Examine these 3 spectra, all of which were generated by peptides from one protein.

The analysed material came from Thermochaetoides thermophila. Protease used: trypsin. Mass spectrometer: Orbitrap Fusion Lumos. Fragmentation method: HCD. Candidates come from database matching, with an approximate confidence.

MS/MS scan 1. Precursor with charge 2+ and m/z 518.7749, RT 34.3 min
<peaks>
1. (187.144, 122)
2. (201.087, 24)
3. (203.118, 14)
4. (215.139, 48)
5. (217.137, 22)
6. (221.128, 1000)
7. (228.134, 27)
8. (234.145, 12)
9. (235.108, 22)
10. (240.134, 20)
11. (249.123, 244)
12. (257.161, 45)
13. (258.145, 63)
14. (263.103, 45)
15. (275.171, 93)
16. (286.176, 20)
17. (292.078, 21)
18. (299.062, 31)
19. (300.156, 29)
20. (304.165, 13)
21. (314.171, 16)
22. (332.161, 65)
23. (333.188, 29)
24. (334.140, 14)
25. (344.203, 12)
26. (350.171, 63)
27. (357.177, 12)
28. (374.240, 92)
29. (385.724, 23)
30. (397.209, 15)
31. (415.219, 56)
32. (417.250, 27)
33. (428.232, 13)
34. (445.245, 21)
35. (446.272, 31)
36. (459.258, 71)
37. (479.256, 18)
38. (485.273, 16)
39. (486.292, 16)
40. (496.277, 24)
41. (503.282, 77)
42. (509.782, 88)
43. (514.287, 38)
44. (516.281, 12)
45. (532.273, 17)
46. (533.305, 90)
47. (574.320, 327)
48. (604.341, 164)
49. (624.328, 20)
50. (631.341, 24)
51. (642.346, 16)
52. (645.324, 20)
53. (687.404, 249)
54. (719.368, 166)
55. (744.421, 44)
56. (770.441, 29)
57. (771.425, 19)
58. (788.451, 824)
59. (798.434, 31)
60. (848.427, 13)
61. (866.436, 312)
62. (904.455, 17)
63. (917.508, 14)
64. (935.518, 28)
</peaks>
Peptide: AVFDASLASR 99%
What each peak is: 333.188 [y3] | 446.272 [y4] | 516.281 [y5-NH3] | 533.305 [y5] | 604.341 [y6] | 719.368 [y7] | 848.427 [y8-H2O] | 866.436 [y8]
Another precursor seems to contribute: TFTLAEVQK (2+, m/z 518.79): 249.123 [b2] | 275.171 [y2] | 350.171 [b3] | 374.240 [y3] | 503.282 [y4] | 574.320 [y5] | 687.404 [y6] | 788.451 [y7] | 935.518 [y8]

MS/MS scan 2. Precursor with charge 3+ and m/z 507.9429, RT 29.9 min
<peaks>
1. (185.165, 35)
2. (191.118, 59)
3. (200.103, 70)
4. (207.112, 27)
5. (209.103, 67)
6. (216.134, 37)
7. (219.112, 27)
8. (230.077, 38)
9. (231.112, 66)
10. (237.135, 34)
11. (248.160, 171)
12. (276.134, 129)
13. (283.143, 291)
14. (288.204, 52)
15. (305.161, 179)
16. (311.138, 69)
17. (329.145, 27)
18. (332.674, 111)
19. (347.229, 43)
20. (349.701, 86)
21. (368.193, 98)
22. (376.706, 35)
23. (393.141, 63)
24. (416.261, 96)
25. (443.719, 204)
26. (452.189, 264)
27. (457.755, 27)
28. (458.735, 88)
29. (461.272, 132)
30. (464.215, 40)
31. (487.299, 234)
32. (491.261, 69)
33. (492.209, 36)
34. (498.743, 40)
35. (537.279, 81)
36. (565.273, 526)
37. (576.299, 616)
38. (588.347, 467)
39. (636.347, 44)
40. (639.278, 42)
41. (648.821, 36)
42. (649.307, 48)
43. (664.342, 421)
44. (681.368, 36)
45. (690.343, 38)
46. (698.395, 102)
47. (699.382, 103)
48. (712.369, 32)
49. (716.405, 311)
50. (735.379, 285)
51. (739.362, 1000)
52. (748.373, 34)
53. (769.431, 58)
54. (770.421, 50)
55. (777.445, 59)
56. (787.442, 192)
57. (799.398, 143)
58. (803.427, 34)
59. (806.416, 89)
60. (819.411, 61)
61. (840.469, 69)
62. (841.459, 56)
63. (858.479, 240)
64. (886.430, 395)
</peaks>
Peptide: HAQDLVAAQTAQLR 99%
What each peak is: 200.103 [internal AQ] | 209.103 [b2] | 283.143 [b5^2] | 288.204 [y2] | 332.674 [b6^2] | 349.701 [y6-H2O^2] | 368.193 [b7^2] | 416.261 [y3] | 452.189 [b4] | 458.735 [b9-H2O^2] | 487.299 [y4] | 537.279 [a5] | 565.273 [b5] | 588.347 [y5] | 636.347 [a6] | 664.342 [b6] | 698.395 [y6-H2O] | 699.382 [y6-NH3] | 716.405 [y6] | 735.379 [b7] | 769.431 [y7-H2O] | 770.421 [y7-NH3] | 787.442 [y7] | 806.416 [b8] | 840.469 [y8-H2O] | 841.459 [y8-NH3] | 858.479 [y8]

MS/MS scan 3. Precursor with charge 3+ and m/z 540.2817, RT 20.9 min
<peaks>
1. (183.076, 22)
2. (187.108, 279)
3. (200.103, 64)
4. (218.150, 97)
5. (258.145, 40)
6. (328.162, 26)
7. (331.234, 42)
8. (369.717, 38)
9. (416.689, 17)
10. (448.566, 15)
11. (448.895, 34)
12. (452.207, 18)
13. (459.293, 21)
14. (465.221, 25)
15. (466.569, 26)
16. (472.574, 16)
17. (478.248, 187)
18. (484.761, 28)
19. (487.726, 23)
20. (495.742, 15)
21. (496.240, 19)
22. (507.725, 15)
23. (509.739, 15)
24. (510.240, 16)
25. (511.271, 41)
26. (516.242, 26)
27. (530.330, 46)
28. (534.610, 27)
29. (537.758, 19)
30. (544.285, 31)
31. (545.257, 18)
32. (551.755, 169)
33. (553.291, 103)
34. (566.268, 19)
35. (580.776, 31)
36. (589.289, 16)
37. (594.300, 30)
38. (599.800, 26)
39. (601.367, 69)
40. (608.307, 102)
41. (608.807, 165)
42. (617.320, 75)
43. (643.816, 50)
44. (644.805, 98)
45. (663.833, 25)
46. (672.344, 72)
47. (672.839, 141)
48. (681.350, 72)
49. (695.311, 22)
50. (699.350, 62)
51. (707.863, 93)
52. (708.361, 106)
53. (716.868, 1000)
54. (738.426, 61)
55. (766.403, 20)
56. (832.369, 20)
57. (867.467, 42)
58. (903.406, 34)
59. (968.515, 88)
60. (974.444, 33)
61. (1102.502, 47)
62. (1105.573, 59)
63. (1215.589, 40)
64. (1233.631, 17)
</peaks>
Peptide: SVAQQHTEHAAQIAK 99%
What each peak is: 187.108 [b2] | 200.103 [internal AQ] | 218.150 [y2] | 258.145 [b3] | 328.162 [internal AQQ] | 331.234 [y3] | 369.717 [y7^2] | 459.293 [y4] | 465.221 [internal AQQH] | 478.248 [y13^3] | 484.761 [y9^2] | 509.739 [b9^2] | 510.240 [b9^2 iso1] | 511.271 [y14^3] | 530.330 [y5] | 534.610 [precursor-NH3^3] | 544.285 [y10-H2O^2] | 545.257 [b10^2] | 553.291 [y10^2] | 580.776 [b11^2] | 601.367 [y6] | 608.807 [y11-NH3^2] | 617.320 [y11^2] | 644.805 [b12^2] | 672.344 [y12-H2O^2] | 672.839 [y12-NH3^2] | 681.350 [y12^2] | 707.863 [y13-H2O^2] | 708.361 [y13-NH3^2] | 716.868 [y13^2] | 738.426 [y7] | 766.403 [y14^2] | 867.467 [y8] | 968.515 [y9] | 1105.573 [y10] | 1233.631 [y11]

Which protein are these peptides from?
Reticulon-like protein (CTHT_0038600, G0S8M4, Chaetomium thermophilum).

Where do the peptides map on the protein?
AVFDASLASR (157-166), HAQDLVAAQTAQLR (260-273), SVAQQHTEHAAQIAK (274-288).

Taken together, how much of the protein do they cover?
The sequence coverage is 39 of 358 residues, equal to 11%.